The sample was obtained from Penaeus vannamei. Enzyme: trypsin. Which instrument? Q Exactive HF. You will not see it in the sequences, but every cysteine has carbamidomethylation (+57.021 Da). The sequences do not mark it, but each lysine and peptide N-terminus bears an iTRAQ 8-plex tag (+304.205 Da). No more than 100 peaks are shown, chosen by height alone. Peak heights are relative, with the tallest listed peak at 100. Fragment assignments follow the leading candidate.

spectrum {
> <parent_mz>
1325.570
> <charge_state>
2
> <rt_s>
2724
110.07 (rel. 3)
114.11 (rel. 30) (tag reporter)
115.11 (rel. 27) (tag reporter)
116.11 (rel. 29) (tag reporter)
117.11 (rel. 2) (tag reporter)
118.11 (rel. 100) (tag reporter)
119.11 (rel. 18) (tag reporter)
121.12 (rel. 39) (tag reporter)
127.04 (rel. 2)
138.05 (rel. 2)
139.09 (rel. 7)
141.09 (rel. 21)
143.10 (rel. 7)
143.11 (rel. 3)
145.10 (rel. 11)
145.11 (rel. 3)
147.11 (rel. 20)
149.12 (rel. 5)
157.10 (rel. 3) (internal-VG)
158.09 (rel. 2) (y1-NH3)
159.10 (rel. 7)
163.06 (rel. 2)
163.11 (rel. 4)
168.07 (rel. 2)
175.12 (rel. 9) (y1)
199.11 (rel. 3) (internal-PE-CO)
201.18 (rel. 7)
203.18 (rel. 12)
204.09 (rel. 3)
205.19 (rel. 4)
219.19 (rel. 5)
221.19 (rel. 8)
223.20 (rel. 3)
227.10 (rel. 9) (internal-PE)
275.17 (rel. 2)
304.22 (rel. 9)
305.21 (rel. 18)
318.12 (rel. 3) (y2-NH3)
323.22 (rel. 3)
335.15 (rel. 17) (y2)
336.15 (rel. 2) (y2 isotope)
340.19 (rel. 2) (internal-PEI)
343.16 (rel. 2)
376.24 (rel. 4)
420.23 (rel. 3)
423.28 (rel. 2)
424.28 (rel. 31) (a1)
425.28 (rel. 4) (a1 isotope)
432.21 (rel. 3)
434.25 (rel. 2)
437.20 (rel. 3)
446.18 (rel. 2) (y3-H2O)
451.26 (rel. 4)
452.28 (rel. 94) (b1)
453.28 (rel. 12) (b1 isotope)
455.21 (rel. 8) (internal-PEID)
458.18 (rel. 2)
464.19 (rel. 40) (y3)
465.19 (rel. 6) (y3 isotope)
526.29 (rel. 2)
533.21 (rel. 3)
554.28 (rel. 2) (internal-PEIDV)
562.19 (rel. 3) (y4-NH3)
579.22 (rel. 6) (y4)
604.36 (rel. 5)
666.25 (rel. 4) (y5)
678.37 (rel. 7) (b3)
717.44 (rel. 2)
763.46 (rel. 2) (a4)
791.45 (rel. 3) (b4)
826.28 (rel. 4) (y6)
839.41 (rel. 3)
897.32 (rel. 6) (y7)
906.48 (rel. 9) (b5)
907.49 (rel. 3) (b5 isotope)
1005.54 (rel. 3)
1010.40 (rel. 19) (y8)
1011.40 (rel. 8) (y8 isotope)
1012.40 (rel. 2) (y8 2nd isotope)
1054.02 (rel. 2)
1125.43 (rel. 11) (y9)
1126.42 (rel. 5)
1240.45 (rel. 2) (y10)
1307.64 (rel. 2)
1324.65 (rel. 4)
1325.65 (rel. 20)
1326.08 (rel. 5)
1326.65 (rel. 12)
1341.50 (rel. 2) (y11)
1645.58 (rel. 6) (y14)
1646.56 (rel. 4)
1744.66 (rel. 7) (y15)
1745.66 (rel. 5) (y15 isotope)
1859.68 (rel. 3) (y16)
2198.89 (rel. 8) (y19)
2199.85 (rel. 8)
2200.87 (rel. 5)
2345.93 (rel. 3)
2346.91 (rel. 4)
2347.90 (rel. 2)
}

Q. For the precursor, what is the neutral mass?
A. Evaluating 2 × (m/z − 1.00728) gives 2649.125 Da.

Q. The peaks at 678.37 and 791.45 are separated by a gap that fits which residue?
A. Subtraction gives 113.08, which matches the residue mass of leucine or isoleucine (L/I) (113.08).

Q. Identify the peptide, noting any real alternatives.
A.
#1 FPEIDVGSCTDDLACSN[Deamidated]ECR [99%]

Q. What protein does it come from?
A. Uncharacterized protein (C7M84_016032, A0A3R7QFQ3), residues 43 to 62.